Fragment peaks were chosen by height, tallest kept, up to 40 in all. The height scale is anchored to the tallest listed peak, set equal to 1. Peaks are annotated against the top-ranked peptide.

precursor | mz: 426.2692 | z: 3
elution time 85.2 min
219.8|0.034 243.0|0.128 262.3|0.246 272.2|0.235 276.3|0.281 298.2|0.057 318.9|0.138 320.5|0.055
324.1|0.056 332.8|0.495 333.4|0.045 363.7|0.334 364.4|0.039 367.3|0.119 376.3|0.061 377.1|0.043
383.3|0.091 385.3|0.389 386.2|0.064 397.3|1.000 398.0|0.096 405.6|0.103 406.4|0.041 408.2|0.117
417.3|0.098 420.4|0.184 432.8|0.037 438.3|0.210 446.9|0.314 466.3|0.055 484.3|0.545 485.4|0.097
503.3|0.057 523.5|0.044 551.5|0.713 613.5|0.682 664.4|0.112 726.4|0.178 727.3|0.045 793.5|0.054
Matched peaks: 272.2 -> y2, 385.3 -> y3, 484.3 -> y4, 243.0 -> y4++, 613.5 -> y5, 726.4 -> y6, 363.7 -> y6++, 367.3 -> b1, 438.3 -> b2, 219.8 -> b2++, 276.3 -> b3++, 664.4 -> b4, 332.8 -> b4++, 793.5 -> b5, 397.3 -> b5++, 446.9 -> b6++, 503.3 -> b7++, 298.2 -> y5-H2O++, 523.5 -> a3, 551.5 -> b3 or b8++, 386.2 -> y3 isotope, 485.4 -> y4 isotope, 727.3 -> y6 isotope
First choice: [TMT6plex]-HALLEVLPR 0.99
Modifications: a TMT 6/10/11-plex tag on the N-terminus
Monoisotopic mass: 1275.7866 Da
Error: -0.6 ppm
Matched intensity: 80%
Backbone bonds with an ion: 7 of 8
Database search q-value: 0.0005
From protein: Xanthine dehydrogenase (PAPYR_7178, A0ABQ8UI25)
Location: 240-248
Cleavage: one end was not made by the enzyme
Residues whose order the peaks leave open: P8-R9

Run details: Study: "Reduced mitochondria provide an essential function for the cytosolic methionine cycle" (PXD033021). Sample organism: Paratrimastix pyriformis. Experimental condition: material: cells; tmt channels: differential centrifugation subcellular fractions (LOPIT). Peptides were generated by digestion with trypsin. Mass spectrometer: Orbitrap Fusion. Fragmentation method: CID. Fragment m/z values are accurate only to about 0.5.